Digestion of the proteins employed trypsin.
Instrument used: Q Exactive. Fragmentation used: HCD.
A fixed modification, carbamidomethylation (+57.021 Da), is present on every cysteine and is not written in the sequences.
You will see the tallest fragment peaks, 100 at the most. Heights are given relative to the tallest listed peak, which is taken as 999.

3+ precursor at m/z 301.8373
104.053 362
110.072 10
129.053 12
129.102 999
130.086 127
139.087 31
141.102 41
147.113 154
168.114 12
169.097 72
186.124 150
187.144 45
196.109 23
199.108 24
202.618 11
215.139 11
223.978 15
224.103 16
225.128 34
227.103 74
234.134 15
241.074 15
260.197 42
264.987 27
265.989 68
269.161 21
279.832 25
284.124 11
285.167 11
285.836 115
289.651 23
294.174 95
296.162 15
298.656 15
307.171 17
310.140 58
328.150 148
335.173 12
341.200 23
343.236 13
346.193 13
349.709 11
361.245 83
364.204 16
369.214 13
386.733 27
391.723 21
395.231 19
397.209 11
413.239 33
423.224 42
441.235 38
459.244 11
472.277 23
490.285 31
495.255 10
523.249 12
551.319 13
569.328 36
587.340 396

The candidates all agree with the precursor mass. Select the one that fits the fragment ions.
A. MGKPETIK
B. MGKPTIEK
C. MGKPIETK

Choice A, MGKPETIK.

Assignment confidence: firm, 99%
Labelled peaks: 104.053 imm(M), 129.102 y1-H2O, 130.086 y1-NH3, 147.113 y1, 260.197 y2, 285.167 y5-H2O 2+, 294.174 y5 2+, 296.162 p-NH3 3+, 310.140 int. PET-H2O, 328.150 int. PET, 343.236 y3-H2O, 349.709 y6-NH3 2+, 361.245 y3, 386.733 y7 2+, 441.235 int. PETI, 472.277 y4-H2O, 490.285 y4, 569.328 y5-H2O, 587.340 y5